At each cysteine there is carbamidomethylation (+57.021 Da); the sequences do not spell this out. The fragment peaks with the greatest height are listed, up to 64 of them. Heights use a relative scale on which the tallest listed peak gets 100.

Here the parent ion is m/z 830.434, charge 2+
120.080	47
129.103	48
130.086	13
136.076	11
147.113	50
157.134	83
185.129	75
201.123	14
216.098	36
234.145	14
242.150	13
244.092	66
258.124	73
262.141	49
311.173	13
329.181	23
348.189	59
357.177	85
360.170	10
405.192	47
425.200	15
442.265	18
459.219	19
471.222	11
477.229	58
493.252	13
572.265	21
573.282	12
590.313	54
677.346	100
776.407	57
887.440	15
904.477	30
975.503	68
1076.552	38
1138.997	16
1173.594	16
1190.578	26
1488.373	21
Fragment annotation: y1-H2O (129.103); y1-NH3 (130.086); y1 (147.113); a2 (157.134); b2 (185.129); internal SL (201.123); internal NT (216.098); y2 (234.145); b3 (242.150); internal EN (244.092); a4 (329.181); y3 (348.189); b4 (357.177); y4-H2O (459.219); y4 (477.229); y5-NH3 (573.282); y5 (590.313); y6 (677.346); y7 (776.407); y8-NH3 (887.440); y8 (904.477); y9 (975.503); y10 (1076.552); y11-NH3 (1173.594); y11 (1190.578)
Ranking:
* LAGDLNTAQVSLENSK, near certain, 99%
Formula: C69H118N20O27
Theoretical neutral mass: 1658.8475 Da
Share of listed intensity explained: 75%
From protein: Uncharacterized protein (TPE_1910, S6A8T4)
Location: 55-70
Stretches of unproven order: L1-A2

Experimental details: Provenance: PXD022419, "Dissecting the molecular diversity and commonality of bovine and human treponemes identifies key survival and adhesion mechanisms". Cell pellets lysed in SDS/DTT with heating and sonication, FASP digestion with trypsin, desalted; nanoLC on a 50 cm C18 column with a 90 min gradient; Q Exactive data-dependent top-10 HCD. The sample: organism: Treponema pedis; material: cell pellet. Proteins were proteolysed with trypsin. Spectra were acquired on Q Exactive.